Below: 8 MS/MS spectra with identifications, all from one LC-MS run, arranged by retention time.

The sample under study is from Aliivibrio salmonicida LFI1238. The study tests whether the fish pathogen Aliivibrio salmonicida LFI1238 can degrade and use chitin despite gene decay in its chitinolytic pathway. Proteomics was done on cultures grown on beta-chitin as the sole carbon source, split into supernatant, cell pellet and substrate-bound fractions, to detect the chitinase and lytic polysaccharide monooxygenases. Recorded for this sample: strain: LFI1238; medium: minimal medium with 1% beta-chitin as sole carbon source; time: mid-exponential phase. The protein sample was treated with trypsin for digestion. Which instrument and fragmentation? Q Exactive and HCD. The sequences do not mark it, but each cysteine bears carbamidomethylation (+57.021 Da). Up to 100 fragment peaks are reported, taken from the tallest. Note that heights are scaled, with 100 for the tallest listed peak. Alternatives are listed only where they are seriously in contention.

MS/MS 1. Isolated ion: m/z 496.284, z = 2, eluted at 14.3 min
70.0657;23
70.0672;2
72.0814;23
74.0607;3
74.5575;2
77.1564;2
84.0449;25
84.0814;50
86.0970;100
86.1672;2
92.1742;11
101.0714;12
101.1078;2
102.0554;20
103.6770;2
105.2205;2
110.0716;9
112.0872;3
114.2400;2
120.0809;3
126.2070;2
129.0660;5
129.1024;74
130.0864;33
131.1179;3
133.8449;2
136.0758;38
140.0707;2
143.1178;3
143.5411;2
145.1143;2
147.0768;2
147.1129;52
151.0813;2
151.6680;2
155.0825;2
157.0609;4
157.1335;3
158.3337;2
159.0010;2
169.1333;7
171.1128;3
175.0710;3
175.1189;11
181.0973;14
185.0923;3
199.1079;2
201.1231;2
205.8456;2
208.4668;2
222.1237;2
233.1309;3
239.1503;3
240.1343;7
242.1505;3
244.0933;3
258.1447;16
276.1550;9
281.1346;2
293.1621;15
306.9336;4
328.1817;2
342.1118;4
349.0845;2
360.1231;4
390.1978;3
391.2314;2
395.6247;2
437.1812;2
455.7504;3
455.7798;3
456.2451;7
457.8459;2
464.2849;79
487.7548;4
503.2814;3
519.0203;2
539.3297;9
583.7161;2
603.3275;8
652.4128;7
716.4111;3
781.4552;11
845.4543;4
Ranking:
- RVLSM[Oxidation]LEK | 0.90
Marked peaks: 72.0814: immonium V; 84.0449: immonium E-H2O; 84.0814: immonium K-NH3; 86.0970: immonium L/I; 101.1078: immonium K; 102.0554: immonium E; 112.0872: immonium R-NH3; 129.1024: y1-H2O; 130.0864: y1-NH3; 147.1129: y1; 239.1503: b2-NH3; 258.1447: y2-H2O; 276.1550: y2; 293.1621: b5-H2O++; 464.2849: p-CH4SO++; 539.3297: b5-CH4SO; 603.3275: b5; 652.4128: b6-CH4SO; 716.4111: b6; 781.4552: b7-CH4SO; 845.4543: b7

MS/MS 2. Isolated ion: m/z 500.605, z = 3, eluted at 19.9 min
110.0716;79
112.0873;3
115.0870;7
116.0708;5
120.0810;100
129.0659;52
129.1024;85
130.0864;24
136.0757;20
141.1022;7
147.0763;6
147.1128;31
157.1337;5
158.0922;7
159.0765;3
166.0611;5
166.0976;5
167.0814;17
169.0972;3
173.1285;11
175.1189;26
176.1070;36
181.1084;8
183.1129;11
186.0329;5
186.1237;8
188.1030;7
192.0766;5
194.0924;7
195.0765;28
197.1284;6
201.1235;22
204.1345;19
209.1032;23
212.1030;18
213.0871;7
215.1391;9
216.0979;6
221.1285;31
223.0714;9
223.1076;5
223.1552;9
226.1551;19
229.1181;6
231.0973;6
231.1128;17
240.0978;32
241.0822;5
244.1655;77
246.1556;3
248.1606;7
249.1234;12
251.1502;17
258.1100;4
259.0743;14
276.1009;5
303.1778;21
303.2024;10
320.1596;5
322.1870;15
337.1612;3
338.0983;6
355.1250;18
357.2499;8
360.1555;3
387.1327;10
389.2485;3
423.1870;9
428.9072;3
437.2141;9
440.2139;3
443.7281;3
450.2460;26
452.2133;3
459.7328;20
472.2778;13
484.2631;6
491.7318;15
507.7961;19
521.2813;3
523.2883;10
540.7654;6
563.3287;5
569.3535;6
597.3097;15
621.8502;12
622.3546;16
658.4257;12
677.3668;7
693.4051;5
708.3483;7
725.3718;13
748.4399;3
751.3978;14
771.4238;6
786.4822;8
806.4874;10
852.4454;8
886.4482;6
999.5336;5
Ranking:
- EQDIAHLQAHLPK | 0.99
Marked peaks: 110.0716: immonium H; 129.1024: y1-H2O; 130.0864: y1-NH3; 147.1128: y1; 226.1551: y2-H2O; 240.0978: b2-H2O; 241.0822: b2-NH3; 244.1655: y2; 258.1100: b2; 322.1870: internal IAH; 337.1612: internal QAH; 355.1250: b3-H2O; 357.2499: y3; 437.2141: internal DIAH; 450.2460: internal AHLQ; 472.2778: y8++; 507.7961: y9++; 621.8502: y11++; 677.3668: y12-NH3++; 693.4051: y6; 806.4874: y7
Probably mixed in: FTEVGYVGK/2 at m/z 500.26, with 204.1345: y2; 249.1234: b2; 303.2024: y3; 523.2883: y5; 622.3546: y6; 751.3978: y7; 852.4454: y8

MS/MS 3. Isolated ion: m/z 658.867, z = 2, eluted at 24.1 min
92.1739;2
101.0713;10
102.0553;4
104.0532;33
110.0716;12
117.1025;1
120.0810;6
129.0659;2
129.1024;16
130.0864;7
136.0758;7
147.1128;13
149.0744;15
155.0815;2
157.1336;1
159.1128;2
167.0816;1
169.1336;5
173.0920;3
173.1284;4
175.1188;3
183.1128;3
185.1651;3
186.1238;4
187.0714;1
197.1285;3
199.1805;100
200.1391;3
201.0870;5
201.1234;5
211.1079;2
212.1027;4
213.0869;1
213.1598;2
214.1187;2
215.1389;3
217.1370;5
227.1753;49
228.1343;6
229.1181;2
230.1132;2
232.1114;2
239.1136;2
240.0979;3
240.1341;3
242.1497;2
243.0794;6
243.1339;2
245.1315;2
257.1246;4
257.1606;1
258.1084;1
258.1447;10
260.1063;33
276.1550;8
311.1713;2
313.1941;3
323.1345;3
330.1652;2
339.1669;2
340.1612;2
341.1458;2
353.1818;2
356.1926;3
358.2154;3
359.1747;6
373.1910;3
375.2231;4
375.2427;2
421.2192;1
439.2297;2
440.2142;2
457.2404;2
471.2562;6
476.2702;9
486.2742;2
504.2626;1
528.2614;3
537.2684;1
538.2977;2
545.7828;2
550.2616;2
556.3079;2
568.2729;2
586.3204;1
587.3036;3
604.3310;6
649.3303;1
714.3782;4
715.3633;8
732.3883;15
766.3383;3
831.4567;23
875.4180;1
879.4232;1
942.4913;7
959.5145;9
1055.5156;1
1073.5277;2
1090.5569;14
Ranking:
- LIMQVQQTVEK | 0.99
Marked peaks: 101.0713: immonium Q; 102.0553: immonium E; 104.0532: immonium M; 129.1024: y1-H2O; 130.0864: y1-NH3; 147.1128: y1; 173.1284: internal TV-CO; 183.1128: internal TV-H2O; 199.1805: a2; 200.1391: internal QV-CO; 201.1234: internal TV; 211.1079: internal VE-H2O; 212.1027: internal QT-H2O; 217.1370: internal IM-CO; 227.1753: b2; 228.1343: internal QV; 229.1181: internal VE; 230.1132: internal QT; 232.1114: internal MQ-CO; 245.1315: internal IM; 257.1246: internal QQ; 258.1447: y2-H2O; 260.1063: internal MQ; 276.1550: y2; 330.1652: internal TVE; 356.1926: internal QVQ; 358.2154: b3; 359.1747: internal MQV; 373.1910: internal IMQ; 375.2231: y3; 457.2404: internal VQQT; 471.2562: y8-H2O++; 476.2702: y4; 486.2742: b4; 537.2684: y9-NH3++; 545.7828: y9++; 586.3204: y5-H2O; 587.3036: y5-NH3; 604.3310: y5; 714.3782: y6-H2O; 715.3633: y6-NH3; 732.3883: y6; 831.4567: y7; 959.5145: y8; 1073.5277: y9-NH3; 1090.5569: y9

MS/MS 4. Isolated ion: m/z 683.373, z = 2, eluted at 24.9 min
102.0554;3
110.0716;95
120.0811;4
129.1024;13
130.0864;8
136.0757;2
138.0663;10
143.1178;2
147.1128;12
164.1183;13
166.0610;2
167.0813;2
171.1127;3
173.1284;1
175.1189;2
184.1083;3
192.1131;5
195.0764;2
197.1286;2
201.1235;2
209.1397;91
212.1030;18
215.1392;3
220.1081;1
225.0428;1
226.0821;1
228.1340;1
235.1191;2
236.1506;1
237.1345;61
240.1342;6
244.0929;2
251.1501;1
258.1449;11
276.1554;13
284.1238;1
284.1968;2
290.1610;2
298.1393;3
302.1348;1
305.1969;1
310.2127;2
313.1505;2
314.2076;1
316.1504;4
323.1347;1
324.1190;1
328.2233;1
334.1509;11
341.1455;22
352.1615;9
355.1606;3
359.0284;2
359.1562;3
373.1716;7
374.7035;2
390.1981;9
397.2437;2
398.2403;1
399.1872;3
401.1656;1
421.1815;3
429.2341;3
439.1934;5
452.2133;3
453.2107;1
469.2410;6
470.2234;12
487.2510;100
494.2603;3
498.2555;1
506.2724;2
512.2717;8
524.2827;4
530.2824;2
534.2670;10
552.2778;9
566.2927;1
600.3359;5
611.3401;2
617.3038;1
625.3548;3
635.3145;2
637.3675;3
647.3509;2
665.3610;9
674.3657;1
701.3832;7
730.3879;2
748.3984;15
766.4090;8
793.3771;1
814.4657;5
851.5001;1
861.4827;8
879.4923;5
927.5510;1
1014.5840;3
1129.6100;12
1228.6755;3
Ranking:
- HVDSLITIPNEK | 0.99
Marked peaks: 102.0554: immonium E; 110.0716: immonium H; 129.1024: y1-H2O; 130.0864: y1-NH3; 147.1128: y1; 173.1284: internal SL-CO; 184.1083: internal PN-CO; 197.1286: internal IT-H2O; 201.1235: internal SL; 209.1397: a2; 212.1030: internal PN; 215.1392: internal IT; 226.0821: internal NE-H2O; 237.1345: b2; 244.0929: internal NE; 258.1449: y2-H2O; 276.1554: y2; 284.1238: internal VDS-H2O; 298.1393: internal DSL-H2O; 302.1348: internal VDS; 310.2127: internal LIT-H2O; 314.2076: internal SLI; 316.1504: internal DSL; 323.1347: internal PNE-H2O; 328.2233: internal LIT; 334.1509: b3-H2O; 341.1455: internal PNE; 352.1615: b3; 373.1716: y3-NH3; 374.7035: b7-H2O++; 390.1981: y3; 421.1815: b4-H2O; 429.2341: internal DSLI; 439.1934: b4; 469.2410: y4-H2O; 470.2234: y4-NH3; 487.2510: y4; 524.2827: a5; 534.2670: b5-H2O; 552.2778: b5; 600.3359: y5; 637.3675: a6; 647.3509: b6-H2O; 665.3610: b6; 674.3657: p-H2O++; 701.3832: y6; 748.3984: b7-H2O; 766.4090: b7; 814.4657: y7; 851.5001: a8; 861.4827: b8-H2O; 879.4923: b8; 927.5510: y8; 1014.5840: y9; 1129.6100: y10; 1228.6755: y11

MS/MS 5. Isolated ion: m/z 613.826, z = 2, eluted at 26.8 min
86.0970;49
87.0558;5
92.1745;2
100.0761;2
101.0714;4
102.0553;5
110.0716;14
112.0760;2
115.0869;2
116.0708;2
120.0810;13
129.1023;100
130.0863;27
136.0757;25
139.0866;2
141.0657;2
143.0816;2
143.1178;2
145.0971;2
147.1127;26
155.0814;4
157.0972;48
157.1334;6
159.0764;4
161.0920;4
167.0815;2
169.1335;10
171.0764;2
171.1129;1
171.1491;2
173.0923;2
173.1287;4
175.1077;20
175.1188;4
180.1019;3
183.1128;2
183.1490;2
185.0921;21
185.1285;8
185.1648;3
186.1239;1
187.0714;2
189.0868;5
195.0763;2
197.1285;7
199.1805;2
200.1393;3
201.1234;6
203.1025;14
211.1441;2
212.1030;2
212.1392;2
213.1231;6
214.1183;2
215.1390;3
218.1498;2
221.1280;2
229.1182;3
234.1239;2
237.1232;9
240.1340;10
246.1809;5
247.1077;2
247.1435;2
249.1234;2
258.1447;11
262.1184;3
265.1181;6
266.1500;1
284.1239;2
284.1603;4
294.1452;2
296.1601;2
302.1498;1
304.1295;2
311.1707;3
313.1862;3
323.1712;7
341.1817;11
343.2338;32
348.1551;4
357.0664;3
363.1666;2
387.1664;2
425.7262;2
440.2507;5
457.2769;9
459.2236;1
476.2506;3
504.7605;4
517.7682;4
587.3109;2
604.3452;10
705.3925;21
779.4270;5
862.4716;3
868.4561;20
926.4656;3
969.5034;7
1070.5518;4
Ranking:
- GVTTYTFNPVK | 0.99
Marked peaks: 87.0558: immonium N; 120.0810: immonium F; 129.1023: a2; 130.0863: y1-NH3; 136.0757: immonium Y; 139.0866: b2-H2O; 147.1127: y1; 157.0972: b2; 169.1335: internal PV-CO; 173.1287: internal VT-CO; 175.1077: internal TT-CO; 183.1128: internal VT-H2O; 185.0921: internal TT-H2O; 197.1285: internal PV; 201.1234: internal VT; 203.1025: internal TT; 212.1030: internal NP; 221.1280: internal TF-CO; 234.1239: internal FN-CO; 237.1232: internal TY-CO; 240.1340: b3-H2O; 246.1809: y2; 247.1077: internal TY-H2O; 249.1234: internal TF; 258.1447: b3; 262.1184: internal FN; 265.1181: internal TY; 311.1707: internal NPV; 341.1817: b4-H2O; 343.2338: y3; 363.1666: internal TFN; 425.7262: y7-H2O++; 440.2507: y4-NH3; 457.2769: y4; 476.2506: y8-H2O++; 604.3452: y5; 705.3925: y6; 868.4561: y7; 969.5034: y8; 1070.5518: y9

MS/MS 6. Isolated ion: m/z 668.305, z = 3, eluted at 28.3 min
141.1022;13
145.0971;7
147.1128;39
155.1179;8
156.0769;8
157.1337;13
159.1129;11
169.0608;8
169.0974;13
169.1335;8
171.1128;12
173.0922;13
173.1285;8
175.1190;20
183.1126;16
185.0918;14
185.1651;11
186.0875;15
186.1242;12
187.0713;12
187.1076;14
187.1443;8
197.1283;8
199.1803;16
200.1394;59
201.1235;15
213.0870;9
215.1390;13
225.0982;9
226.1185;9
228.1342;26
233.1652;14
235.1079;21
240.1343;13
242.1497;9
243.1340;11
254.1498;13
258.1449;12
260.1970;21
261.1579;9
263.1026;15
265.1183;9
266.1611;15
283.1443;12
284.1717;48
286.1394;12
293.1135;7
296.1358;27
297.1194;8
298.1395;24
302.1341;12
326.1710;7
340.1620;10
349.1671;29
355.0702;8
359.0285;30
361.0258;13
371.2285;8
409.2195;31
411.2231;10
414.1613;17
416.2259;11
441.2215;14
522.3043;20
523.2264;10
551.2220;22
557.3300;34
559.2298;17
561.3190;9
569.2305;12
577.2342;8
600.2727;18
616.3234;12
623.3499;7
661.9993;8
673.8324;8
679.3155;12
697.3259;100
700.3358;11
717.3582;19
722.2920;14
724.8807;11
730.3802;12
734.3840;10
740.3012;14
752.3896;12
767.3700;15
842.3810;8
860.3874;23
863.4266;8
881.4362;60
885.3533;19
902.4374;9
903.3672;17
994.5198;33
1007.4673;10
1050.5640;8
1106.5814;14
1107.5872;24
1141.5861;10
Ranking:
- EYFHYYPTGQCPAELK | 0.99
Marked peaks: 147.1128: y1; 260.1970: y2; 265.1183: a2; 293.1135: b2; 371.2285: y3-H2O; 557.3300: y5; 559.2298: b4-H2O; 700.3358: y6-NH3; 717.3582: y6; 722.2920: b5-H2O; 740.3012: b5; 885.3533: b6-H2O; 902.4374: y8; 903.3672: b6
Probably mixed in: TGHLITEELFYPSNDHK/3 at m/z 667.66, with 284.1717: y2; 296.1358: b3; 409.2195: b4; 522.3043: b5; 600.2727: y5; 623.3499: b6; 697.3259: y6; 752.3896: b7; 860.3874: y7; 881.4362: b8; 994.5198: b9; 1141.5861: b10

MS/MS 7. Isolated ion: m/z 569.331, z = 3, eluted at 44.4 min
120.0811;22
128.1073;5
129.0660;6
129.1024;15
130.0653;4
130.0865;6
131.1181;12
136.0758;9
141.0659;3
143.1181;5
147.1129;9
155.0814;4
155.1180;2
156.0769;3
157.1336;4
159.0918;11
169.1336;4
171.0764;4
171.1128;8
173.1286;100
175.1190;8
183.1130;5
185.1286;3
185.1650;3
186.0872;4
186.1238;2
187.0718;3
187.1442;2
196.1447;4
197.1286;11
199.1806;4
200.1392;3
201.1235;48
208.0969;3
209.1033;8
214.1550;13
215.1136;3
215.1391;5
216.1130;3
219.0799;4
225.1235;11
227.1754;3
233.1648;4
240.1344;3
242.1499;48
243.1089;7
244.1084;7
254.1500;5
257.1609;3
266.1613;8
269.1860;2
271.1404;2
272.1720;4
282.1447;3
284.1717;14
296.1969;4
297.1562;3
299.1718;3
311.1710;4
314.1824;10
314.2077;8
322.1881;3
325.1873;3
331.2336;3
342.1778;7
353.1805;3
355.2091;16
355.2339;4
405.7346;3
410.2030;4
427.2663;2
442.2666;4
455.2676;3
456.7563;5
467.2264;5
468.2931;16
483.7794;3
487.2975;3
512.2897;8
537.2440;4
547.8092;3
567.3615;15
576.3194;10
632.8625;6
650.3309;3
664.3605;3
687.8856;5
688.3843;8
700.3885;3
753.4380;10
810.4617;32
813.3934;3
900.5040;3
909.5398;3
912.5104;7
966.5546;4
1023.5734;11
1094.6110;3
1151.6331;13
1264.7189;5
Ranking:
- SILQIGAGGVGWVIAHK | 0.99
Marked peaks: 129.0660: internal GA; 129.1024: y1-H2O; 130.0865: y1-NH3; 143.1181: internal IG-CO; 147.1129: y1; 157.1336: internal IA-CO; 159.0918: immonium W; 171.1128: internal IG; 173.1286: a2; 183.1130: b2-H2O; 185.1286: internal IA; 186.0872: internal GAG; 199.1806: internal IL-CO; 201.1235: b2; 209.1033: internal AH; 214.1550: internal LQ-CO; 216.1130: internal GW-CO; 227.1754: internal IL; 242.1499: internal LQ; 243.1089: internal GAGG; 244.1084: internal GW; 266.1613: y2-H2O; 271.1404: internal GGVG; 284.1717: y2; 296.1969: b3-H2O; 299.1718: internal QIG; 314.2077: b3; 322.1881: internal IAH; 355.2091: y3; 355.2339: internal ILQ; 405.7346: y7++; 442.2666: b4; 455.2676: y8++; 468.2931: y4; 483.7794: y9++; 512.2897: y10++; 547.8092: y11++; 567.3615: y5; 576.3194: y12++; 632.8625: y13++; 688.3843: y14-NH3++; 753.4380: y6; 810.4617: y7; 966.5546: y9; 1023.5734: y10; 1094.6110: y11; 1151.6331: y12; 1264.7189: y13

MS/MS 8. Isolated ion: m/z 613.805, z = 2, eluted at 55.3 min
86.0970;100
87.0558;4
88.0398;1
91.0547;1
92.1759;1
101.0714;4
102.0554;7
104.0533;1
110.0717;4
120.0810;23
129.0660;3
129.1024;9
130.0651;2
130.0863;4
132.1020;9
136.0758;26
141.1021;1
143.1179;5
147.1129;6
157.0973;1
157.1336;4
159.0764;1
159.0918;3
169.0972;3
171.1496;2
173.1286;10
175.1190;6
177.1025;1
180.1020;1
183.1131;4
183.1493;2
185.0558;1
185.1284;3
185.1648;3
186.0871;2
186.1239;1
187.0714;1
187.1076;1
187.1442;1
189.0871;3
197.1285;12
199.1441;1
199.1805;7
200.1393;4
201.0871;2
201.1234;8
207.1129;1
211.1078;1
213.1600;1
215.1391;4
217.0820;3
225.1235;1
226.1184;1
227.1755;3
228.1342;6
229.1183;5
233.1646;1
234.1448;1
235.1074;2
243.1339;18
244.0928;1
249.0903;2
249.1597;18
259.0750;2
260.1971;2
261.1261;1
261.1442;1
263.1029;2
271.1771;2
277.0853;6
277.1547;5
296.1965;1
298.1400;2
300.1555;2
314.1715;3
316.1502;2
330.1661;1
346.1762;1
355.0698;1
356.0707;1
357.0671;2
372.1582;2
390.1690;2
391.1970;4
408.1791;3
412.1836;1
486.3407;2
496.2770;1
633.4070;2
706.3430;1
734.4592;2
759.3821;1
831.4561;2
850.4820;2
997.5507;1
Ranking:
- YINLDSLM[Oxidation]EI | 0.99
Marked peaks: 86.0970: immonium L/I; 87.0558: immonium N; 88.0398: immonium D; 102.0554: immonium E; 104.0533: immonium M; 132.1020: y1; 136.0758: immonium Y; 173.1286: internal SL-CO; 183.1131: internal SL-H2O; 200.1393: internal IN-CO; 201.1234: internal SL; 228.1342: internal IN; 229.1183: internal LD; 243.1339: y2-H2O; 249.0903: internal M[Oxidation]E-CO; 249.1597: a2; 259.0750: internal M[Oxidation]E-H2O; 261.1261: internal LM[Oxidation]; 261.1442: y2; 277.0853: internal M[Oxidation]E; 277.1547: b2; 298.1400: internal LDS-H2O; 316.1502: internal LDS; 390.1690: y3-H2O; 391.1970: b3; 408.1791: y3; 706.3430: b6